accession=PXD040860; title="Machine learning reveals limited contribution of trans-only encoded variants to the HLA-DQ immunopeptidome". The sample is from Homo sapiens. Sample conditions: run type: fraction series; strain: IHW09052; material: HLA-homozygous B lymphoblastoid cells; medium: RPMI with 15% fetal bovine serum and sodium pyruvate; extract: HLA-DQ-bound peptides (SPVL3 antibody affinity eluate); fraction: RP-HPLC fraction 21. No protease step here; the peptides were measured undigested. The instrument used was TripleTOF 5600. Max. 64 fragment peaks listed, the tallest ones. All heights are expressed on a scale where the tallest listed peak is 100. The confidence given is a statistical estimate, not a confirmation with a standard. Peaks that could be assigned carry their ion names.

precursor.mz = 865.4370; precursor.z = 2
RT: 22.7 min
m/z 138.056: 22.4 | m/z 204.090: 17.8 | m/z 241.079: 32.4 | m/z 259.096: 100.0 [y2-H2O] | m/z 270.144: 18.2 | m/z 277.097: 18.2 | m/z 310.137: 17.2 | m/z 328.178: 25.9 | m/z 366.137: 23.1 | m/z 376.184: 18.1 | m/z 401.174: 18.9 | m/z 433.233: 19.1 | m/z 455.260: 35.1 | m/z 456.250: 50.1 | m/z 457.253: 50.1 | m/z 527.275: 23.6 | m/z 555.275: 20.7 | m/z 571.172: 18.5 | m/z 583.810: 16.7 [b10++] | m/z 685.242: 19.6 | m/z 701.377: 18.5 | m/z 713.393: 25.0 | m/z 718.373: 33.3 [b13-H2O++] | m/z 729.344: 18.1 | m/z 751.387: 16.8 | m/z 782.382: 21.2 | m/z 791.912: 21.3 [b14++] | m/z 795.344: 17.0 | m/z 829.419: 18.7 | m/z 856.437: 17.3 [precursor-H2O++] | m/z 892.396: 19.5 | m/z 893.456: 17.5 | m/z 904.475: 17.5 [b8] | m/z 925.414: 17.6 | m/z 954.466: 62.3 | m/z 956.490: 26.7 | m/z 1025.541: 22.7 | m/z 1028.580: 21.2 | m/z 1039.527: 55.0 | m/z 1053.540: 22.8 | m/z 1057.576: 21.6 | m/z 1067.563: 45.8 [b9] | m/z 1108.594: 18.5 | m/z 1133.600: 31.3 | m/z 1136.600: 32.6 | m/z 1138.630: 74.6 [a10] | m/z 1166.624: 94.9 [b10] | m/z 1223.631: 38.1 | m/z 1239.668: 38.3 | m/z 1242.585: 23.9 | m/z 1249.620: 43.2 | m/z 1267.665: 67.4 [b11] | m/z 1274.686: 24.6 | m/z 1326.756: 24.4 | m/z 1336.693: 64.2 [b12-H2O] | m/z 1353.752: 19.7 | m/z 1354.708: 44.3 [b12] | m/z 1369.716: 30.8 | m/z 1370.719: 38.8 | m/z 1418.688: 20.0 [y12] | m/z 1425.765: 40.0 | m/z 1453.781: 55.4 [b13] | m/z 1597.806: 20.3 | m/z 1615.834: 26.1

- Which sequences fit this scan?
  LPTFTRTSYVTSVEE
P(correct): 0.99
Could also be: n/a

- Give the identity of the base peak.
  The peak at m/z 259.096 belongs to y2-H2O, i.e. the last 2 residues (EE), charge 1+ after loss of water.

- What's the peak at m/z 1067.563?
  Identity of m/z 1067.563: b9 - the first 9 residues (LPTFTRTSY), charge 1+.

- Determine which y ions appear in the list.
  y12.

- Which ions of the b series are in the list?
  b8, b9, b10, b11, b12, b13 and b14.